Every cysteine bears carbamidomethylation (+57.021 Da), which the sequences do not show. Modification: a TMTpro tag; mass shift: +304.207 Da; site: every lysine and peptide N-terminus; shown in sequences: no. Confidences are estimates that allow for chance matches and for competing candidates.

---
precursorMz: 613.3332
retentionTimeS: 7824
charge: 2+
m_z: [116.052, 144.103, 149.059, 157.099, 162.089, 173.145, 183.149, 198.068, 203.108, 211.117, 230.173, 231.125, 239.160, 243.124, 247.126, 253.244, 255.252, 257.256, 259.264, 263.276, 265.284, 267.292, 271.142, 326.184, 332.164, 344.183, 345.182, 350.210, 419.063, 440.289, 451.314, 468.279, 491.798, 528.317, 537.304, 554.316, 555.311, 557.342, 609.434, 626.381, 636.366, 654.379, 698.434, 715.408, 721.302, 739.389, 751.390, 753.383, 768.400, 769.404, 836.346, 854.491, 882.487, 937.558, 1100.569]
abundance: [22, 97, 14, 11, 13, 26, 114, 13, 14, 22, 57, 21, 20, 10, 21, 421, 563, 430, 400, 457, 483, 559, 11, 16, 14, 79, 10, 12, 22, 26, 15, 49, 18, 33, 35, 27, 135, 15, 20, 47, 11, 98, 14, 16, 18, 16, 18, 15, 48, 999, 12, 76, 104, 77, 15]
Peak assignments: y2 (247.126); y3 (344.183); a1 (440.289); b1 (468.279); b2-H2O (537.304); b2 (555.311); a3 (626.381); b3-H2O (636.366); b3 (654.379); b4-H2O (751.390); b4 (769.404); a5 (854.491); b5 (882.487)
Proposed peptides:
1) YSVDIPLD (0.99)
Modifications: only the fixed ones; Chemical formula: C50[13C]7H89N9[15N]2O18; Calculated monoisotopic mass: 1224.6563 Da; Precursor error: -3.6 ppm; Cleavages seen: 6 of 7; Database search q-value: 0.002; Order not fixed by the main ion series: L7-D8

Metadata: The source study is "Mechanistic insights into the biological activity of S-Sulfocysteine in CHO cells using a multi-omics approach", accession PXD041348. The material is from Cricetulus griseus. Sample details: run type: fraction series; strain: CHO-K1 GS; material: cells; extract: tryptic peptides, high pH reversed-phase fraction; fraction: fraction 1. The peptides result from digestion with trypsin. These spectra were measured on timsTOF Pro.